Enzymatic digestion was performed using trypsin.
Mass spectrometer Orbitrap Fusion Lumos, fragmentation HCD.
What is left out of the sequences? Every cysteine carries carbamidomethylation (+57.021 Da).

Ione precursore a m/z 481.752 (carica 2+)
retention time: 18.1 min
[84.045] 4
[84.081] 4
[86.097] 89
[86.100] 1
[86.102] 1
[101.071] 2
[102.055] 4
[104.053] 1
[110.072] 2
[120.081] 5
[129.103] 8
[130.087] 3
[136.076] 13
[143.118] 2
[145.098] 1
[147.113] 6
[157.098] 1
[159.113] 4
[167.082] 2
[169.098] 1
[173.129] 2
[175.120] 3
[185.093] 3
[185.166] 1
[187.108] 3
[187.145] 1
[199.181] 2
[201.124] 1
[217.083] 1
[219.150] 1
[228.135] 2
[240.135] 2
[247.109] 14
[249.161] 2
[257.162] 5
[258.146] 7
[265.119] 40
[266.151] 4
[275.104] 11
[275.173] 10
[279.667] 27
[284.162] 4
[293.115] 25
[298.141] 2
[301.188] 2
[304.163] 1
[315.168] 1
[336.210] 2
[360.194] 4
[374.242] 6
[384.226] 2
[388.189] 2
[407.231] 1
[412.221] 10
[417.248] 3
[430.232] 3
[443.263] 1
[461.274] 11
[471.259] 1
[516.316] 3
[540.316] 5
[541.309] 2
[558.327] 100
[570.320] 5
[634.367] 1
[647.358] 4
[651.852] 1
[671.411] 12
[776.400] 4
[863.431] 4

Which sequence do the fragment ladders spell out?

Precursor: m/z 481.752; charge: 2+; neutral mass: 961.489 Da.

y ladder, read from the C-terminal end, beginning with water plus a proton (19.018):
y1 175.120: +156.102 = R
y2 304.163: +129.043 = E
y3 417.248: +113.085 = L/I
y4 516.316: +99.068 = V
y5 647.358: +131.042 = M
y6 776.400: +129.042 = E
y7 863.431: +87.031 = S
Beyond the last y ion, up to the whole peptide (MH+): 99.07 = V

The spectrum is assigned to VSEMVIER, calculated mass 961.490 Da. Note that the steps do not separate L from I.

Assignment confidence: 0.99
Peak identities: [(84.05, "imm E-H2O"), (86.10, "imm L/I"), (102.06, "imm E"), (104.05, "imm M"), (159.11, "a2"), (169.10, "b2-H2O"), (175.12, "y1"), (187.11, "b2"), (298.14, "b3-H2O"), (304.16, "y2"), (417.25, "y3"), (516.32, "y4"), (647.36, "y5"), (776.40, "y6"), (863.43, "y7")]
Apparently also in the isolation window: EYIPSVQK, 2+, precursor 482.26. Ions: y1 147.11, y2 275.17, b2 293.12, y3 374.24, y4 461.27, y5 558.33, y6 671.41